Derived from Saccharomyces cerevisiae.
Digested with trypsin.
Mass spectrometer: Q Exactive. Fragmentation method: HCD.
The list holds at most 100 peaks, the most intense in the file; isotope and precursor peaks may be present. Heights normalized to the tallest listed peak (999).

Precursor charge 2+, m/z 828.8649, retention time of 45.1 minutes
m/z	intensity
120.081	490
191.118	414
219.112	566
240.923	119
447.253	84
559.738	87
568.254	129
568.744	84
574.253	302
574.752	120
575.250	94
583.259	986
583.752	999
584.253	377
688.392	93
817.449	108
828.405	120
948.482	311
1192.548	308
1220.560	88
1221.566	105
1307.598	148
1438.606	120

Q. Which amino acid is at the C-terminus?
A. The residue is lysine (K).

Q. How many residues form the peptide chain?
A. A total of 14 residues.

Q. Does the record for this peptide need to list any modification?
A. Yes. Modification entry: deamidation on N5.

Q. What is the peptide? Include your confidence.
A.
1. FAMDN[Deamidated]EMEQLQATK (confidence 95%)

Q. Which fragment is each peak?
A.
120.081  imm F
191.118  a2
219.112  b2
447.253  y4
688.392  y6
817.449  y7
948.482  y8
1192.548  y10
1307.598  y11
1438.606  y12

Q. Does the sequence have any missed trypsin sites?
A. Zero.

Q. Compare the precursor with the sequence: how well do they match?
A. Error -1.1 ppm vs. calculated m/z 828.8658.